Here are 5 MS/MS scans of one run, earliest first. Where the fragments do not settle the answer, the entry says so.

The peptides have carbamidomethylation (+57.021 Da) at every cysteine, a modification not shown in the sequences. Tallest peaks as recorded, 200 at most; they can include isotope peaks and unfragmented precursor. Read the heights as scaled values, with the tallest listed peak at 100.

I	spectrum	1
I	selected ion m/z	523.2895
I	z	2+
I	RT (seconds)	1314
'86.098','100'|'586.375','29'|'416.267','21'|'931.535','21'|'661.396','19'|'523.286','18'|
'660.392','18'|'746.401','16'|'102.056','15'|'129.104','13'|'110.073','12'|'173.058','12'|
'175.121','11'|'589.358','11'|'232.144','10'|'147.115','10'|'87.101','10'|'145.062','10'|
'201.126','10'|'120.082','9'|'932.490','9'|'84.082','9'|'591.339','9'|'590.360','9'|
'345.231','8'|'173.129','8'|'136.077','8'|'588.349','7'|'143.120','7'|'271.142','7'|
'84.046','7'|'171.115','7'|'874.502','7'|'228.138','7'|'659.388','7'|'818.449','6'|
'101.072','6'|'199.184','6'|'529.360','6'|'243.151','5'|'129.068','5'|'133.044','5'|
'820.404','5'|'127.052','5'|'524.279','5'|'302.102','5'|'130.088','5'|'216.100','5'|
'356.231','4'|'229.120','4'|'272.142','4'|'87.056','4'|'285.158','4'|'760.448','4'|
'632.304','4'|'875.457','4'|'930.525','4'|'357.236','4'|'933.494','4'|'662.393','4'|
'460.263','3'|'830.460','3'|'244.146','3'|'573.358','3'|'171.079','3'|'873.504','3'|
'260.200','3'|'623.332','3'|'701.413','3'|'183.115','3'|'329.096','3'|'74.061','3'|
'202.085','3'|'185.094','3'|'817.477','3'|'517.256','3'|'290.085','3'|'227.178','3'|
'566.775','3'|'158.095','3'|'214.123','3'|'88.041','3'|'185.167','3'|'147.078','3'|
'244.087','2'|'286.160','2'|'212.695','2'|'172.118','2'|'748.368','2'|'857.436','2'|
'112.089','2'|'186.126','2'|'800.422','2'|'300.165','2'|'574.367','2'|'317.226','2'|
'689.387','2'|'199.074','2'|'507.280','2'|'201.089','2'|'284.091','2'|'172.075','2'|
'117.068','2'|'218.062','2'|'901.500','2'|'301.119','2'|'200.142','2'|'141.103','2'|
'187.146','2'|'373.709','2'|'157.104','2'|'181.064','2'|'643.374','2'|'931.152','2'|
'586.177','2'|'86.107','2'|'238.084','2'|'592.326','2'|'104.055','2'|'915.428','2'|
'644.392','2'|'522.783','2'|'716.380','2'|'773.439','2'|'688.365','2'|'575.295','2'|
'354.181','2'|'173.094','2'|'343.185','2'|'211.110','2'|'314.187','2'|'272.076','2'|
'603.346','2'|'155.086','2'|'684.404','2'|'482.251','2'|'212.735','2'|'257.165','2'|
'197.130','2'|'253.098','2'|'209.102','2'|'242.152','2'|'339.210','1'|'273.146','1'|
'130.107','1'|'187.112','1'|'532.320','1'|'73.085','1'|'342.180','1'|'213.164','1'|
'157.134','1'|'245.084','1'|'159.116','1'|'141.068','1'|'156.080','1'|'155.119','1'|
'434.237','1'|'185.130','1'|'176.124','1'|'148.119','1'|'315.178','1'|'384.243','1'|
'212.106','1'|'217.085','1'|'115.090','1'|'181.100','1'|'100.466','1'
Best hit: SGAEQLEALK
Est. probability: 0.65
Matched peaks:
  86.098 L/I immonium
  523.286 prec(2+)
  102.056 E immonium
  129.104 y1-18
  147.115 y1
  87.101 L/I immonium isotope
  145.062 b2
  84.082 K-17 immonium
  84.046 E-18 immonium
  101.072 Q immonium
  127.052 b2-18
  130.088 y1-17
  216.100 b3
  830.460 y7
  573.358 y5
  260.200 y2
  701.413 y6
  117.068 a2
  901.500 y8
  684.404 y6-17
  130.107 y1-18 isotope
  148.119 y1 isotope

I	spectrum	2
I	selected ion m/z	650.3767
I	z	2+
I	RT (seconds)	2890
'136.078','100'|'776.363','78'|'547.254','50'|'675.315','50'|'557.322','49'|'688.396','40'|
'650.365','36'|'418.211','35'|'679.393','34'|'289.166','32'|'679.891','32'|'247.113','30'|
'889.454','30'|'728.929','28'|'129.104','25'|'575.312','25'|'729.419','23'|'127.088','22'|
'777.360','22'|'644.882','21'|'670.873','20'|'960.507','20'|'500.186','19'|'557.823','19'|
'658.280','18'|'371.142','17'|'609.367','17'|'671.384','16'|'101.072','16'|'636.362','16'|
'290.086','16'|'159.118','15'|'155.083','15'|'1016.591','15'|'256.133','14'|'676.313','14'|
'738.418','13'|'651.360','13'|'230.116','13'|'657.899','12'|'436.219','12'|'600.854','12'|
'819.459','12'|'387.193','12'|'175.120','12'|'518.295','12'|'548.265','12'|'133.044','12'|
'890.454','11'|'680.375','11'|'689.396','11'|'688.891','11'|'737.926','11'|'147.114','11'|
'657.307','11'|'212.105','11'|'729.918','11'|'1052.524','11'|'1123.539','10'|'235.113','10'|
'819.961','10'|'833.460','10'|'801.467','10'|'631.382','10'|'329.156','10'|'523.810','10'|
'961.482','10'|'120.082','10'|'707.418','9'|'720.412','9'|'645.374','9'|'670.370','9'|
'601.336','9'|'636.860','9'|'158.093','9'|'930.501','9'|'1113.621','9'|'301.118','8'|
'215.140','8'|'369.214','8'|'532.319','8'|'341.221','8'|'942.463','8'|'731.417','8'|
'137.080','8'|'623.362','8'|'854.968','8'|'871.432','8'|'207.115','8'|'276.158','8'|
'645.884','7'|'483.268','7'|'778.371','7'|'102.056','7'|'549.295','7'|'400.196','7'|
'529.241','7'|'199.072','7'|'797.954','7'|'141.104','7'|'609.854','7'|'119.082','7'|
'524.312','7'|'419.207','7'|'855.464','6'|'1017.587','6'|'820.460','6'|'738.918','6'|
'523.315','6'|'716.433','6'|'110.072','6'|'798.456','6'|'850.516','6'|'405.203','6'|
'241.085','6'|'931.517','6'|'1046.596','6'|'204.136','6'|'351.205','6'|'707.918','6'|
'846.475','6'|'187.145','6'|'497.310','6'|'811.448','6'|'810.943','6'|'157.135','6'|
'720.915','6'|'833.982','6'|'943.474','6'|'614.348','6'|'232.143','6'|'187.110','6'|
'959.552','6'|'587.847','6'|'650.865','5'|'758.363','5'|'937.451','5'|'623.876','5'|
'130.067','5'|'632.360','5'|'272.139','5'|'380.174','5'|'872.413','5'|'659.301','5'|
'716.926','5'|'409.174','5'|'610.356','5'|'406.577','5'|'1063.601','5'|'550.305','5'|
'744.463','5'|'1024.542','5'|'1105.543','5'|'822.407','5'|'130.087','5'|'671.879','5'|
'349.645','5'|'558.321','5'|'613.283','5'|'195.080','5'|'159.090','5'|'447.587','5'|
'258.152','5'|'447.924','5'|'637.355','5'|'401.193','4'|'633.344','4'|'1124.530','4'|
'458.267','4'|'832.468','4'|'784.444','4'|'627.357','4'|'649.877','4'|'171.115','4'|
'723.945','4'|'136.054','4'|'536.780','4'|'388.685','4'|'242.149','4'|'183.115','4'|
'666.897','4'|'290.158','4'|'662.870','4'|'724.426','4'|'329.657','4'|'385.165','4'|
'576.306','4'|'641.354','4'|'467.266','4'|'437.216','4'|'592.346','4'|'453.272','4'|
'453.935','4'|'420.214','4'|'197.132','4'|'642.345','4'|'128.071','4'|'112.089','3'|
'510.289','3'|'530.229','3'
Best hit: SVPGGSALISNLGK
Est. probability: 0.70
Matched peaks:
  557.322 y12(2+)
  129.104 y1-18
  557.823 y12(2+) isotope
  1016.591 y11
  518.295 y5
  147.114 y1
  631.382 y6
  1113.621 y12
  1017.587 y11 isotope
  204.136 y2
  614.348 y6-17
  187.110 b2
  959.552 y10
  744.463 y7
  130.087 y1-17
  558.321 y12(2+) 2nd isotope

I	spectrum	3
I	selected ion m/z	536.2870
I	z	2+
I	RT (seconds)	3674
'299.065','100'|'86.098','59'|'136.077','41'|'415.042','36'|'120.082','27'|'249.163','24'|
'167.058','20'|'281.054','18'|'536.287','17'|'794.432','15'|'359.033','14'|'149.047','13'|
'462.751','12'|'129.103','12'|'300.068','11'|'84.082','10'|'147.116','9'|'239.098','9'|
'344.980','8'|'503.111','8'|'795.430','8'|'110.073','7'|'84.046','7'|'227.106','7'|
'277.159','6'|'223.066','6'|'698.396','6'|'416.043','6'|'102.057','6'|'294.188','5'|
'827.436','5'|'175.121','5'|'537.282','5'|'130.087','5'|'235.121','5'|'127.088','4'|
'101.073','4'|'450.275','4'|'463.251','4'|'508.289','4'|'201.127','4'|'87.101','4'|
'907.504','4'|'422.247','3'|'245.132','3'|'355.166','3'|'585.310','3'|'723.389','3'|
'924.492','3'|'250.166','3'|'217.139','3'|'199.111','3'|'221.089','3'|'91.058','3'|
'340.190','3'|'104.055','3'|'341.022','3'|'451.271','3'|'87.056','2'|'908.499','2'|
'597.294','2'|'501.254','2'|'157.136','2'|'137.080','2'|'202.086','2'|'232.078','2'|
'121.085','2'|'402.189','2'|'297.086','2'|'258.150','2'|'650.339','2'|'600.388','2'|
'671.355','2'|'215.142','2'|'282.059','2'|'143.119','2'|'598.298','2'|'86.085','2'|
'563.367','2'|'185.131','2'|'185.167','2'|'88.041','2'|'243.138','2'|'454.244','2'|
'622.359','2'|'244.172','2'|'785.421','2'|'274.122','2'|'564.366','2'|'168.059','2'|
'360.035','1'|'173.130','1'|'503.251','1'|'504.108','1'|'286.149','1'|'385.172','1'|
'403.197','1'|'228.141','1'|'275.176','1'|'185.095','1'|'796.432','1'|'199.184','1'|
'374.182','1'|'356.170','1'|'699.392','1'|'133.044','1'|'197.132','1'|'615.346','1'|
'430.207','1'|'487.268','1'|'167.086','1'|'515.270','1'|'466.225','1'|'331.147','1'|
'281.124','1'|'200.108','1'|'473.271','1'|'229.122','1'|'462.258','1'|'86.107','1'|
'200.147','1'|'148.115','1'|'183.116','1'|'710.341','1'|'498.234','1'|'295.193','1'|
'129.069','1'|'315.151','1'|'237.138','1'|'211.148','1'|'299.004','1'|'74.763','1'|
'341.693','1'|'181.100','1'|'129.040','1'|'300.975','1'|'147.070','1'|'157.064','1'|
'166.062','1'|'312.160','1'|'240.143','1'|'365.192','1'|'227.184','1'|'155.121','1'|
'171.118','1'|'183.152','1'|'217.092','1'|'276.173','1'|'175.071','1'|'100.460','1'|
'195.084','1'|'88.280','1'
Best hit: FPELYFQK
Est. probability: 0.95
Mods: none
Theoretical neutral mass: 1070.5437 Da
Cleavages seen: 7 of 7
Cleavage: one end was not made by the enzyme
Matched peaks:
  86.098 L/I immonium
  136.077 Y immonium
  120.082 F immonium
  536.287 prec(2+)
  462.751 y7(2+)
  129.103 y1-18
  84.082 K-17 immonium
  147.116 y1
  84.046 E-18 immonium
  698.396 y5
  102.057 E immonium
  827.436 y6
  130.087 y1-17
  101.073 Q immonium
  463.251 y7(2+) isotope
  87.101 L/I immonium isotope
  422.247 y3
  245.132 b2
  585.310 y4
  924.492 y7
  217.139 a2
  340.190 internal PEL
  137.080 Y immonium isotope
  121.085 F immonium isotope
  258.150 y2-17
  650.339 b5
  454.244 y7-17(2+)
  275.176 y2
  374.182 b3
  487.268 b4

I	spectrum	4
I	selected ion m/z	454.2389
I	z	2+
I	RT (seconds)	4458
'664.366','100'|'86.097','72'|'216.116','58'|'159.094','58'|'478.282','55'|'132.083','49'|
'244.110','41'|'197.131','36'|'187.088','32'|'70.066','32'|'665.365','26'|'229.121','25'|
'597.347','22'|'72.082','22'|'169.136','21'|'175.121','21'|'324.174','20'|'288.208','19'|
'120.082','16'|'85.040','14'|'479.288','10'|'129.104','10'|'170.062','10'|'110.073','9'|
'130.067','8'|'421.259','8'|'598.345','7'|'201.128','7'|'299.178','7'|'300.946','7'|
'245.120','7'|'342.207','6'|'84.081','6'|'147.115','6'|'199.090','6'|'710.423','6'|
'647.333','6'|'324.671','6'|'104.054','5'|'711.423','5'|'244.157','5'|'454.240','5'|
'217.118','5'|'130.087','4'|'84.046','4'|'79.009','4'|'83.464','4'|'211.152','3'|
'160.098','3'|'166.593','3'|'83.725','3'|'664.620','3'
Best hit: GWWGFVR
Est. probability: 0.95
Mods: none
Theoretical neutral mass: 906.4501 Da
Cleavages seen: 4 of 6
Cleavage: one end was not made by the enzyme
Matched peaks:
  664.366 y5
  216.116 a2
  159.094 W immonium
  478.282 y4
  244.110 b2
  665.365 y5 isotope
  72.082 V immonium
  175.121 y1
  324.174 y5-17(2+)
  120.082 F immonium
  479.288 y4 isotope
  421.259 y3
  647.333 y5-17
  454.240 prec(2+)
  217.118 a2 isotope
  160.098 W immonium isotope

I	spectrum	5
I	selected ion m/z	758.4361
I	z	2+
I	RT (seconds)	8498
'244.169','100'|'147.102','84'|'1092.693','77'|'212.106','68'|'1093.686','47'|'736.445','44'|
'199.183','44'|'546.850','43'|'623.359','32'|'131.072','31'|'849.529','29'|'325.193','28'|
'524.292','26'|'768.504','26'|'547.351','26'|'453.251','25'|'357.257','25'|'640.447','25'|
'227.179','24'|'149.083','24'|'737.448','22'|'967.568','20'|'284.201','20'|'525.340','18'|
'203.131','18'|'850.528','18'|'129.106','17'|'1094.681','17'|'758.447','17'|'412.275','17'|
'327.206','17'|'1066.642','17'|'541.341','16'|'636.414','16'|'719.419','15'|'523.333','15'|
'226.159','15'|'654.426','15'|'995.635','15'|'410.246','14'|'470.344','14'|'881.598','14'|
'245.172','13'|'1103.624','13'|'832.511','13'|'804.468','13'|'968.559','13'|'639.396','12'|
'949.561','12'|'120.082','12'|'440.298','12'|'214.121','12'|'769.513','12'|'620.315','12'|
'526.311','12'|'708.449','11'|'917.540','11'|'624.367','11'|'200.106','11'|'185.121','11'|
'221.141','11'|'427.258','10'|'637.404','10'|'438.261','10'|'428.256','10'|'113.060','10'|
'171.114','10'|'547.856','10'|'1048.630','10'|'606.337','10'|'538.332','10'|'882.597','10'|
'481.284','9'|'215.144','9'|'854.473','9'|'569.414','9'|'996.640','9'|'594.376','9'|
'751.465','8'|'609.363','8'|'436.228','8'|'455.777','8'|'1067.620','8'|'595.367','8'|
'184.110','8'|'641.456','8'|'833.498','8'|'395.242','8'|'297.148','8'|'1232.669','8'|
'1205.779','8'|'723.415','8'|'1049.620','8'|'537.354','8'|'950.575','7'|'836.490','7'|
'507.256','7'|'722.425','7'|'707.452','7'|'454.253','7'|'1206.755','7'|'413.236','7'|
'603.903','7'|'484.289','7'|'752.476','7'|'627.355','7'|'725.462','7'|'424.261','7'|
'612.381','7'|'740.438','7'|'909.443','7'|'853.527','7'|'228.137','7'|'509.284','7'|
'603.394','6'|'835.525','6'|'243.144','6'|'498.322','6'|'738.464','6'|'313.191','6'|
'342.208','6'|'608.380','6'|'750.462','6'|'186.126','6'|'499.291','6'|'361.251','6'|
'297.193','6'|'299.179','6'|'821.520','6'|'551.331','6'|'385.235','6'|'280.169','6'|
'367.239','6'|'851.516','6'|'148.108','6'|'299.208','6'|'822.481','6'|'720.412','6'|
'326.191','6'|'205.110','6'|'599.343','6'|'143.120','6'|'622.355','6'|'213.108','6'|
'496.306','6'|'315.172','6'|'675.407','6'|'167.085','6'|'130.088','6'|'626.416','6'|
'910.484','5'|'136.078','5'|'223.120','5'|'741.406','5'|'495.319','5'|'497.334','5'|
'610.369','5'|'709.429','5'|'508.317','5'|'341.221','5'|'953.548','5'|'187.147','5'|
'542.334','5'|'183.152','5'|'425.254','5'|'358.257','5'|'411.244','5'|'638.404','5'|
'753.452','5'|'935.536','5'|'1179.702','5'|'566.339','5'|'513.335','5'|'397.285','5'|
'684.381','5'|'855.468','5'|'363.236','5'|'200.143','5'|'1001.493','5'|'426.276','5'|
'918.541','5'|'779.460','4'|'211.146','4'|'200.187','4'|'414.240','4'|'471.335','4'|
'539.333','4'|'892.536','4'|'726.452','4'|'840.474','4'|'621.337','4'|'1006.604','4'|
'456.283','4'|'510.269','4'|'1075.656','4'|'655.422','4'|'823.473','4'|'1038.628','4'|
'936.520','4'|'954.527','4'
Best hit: GLIEWLENTVTLK
Est. probability: 0.60
Matched peaks:
  284.201 b3
  1103.624 y9
  917.540 y8
  171.114 b2
  1232.669 y10
  361.251 y3
  143.120 a2
  675.407 y6
  130.088 y1-17
  918.541 y8 isotope

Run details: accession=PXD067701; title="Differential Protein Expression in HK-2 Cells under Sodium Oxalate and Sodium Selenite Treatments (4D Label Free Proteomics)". The specimen is from Homo sapiens. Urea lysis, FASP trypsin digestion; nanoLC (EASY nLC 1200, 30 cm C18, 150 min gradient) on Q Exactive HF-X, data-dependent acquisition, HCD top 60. The sample: strain: HK-2; material: cells; treatment: sodium oxalate. Proteins were subjected to digestion with trypsin. These are HCD spectra.